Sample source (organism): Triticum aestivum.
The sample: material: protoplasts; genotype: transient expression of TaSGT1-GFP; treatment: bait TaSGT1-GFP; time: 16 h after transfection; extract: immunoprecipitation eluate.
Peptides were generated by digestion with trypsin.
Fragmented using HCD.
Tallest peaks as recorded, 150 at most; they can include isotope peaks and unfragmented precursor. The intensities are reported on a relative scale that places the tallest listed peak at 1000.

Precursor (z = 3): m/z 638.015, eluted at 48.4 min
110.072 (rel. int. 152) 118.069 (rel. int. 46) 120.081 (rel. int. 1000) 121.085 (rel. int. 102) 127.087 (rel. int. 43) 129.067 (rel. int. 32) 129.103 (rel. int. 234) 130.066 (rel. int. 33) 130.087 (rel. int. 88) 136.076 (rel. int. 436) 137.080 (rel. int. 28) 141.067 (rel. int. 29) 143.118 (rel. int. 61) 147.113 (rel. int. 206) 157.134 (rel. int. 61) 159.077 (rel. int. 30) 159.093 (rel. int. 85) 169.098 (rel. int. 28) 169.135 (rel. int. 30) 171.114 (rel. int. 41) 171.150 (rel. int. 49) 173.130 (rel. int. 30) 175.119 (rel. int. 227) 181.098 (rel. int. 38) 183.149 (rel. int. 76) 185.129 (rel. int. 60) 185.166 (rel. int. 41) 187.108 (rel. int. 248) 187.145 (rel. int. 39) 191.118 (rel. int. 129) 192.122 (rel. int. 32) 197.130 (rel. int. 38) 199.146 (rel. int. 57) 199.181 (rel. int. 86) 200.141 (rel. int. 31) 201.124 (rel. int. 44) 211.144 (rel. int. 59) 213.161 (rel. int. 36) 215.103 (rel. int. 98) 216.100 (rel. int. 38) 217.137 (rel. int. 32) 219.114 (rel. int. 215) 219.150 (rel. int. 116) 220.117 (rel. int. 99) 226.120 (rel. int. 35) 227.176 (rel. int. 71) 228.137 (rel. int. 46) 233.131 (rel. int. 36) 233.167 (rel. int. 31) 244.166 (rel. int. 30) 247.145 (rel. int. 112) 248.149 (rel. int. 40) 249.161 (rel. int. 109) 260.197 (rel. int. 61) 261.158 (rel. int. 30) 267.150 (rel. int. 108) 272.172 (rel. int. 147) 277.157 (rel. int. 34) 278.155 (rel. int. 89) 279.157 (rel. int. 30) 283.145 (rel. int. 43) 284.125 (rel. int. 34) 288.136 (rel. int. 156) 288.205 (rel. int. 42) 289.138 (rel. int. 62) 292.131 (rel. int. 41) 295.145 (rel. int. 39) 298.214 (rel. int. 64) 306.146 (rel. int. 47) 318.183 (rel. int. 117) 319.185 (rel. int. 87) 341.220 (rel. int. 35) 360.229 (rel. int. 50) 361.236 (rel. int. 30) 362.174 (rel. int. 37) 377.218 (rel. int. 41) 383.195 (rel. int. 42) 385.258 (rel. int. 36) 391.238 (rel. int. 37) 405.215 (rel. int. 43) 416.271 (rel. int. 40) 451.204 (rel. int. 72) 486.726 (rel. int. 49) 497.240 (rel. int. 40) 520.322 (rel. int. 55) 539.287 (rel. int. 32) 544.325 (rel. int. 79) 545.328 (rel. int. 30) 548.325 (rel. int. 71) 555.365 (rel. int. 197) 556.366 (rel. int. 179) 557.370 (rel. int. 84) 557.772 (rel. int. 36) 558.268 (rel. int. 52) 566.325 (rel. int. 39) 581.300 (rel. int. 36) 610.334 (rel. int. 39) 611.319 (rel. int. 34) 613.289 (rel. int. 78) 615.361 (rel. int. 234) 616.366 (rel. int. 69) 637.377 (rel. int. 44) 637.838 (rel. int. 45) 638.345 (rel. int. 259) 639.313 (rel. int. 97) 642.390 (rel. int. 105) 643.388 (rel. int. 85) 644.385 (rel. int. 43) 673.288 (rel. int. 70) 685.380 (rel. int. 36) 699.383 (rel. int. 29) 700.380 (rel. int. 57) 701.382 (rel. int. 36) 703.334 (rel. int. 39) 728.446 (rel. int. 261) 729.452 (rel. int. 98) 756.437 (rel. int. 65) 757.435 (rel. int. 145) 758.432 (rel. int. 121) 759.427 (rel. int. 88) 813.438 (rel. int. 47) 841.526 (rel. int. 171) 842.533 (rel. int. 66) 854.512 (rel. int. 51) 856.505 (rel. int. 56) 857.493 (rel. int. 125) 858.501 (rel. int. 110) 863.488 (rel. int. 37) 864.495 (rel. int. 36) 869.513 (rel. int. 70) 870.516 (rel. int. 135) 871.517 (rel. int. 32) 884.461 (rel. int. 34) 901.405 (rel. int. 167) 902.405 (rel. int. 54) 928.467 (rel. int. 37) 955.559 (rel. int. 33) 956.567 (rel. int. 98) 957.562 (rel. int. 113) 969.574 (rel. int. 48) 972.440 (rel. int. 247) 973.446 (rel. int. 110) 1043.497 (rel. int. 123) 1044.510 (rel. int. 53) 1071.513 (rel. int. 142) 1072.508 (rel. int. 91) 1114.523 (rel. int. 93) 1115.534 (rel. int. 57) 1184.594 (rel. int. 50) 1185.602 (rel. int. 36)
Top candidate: SNRAEDLDAVLLAQQLR 99%
PTMs: none
Calculated mass: 1911.0174 Da
Intensity explained: 19%
Bonds covered: 10 of 16
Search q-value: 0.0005
Precursor neutral mass: 1911.023 Da
Explained peaks: 175.12 y1, 288.21 y2, 451.20 b8^2, 486.73 b9^2, 544.33 y4, 545.33 y4 isotope, 558.27 b5, 615.36 y5, 616.37 y5 isotope, 673.29 b6, 728.45 y6, 729.45 y6 isotope, 841.53 y7, 842.53 y7 isotope, 901.41 b8, 902.41 b8 isotope, 972.44 b9, 973.45 b9 isotope, 1071.51 b10, 1072.51 b10 isotope, 1184.59 b11, 1185.60 b11 isotope
Likely interfering peptide: DVFFYQADDQHYIPR [z=3] - 215.10 b2, 272.17 y2, 362.17 b3, 385.26 y3, 548.33 y4, 685.38 y5, 813.44 y6, 928.47 y7, 1043.50 y8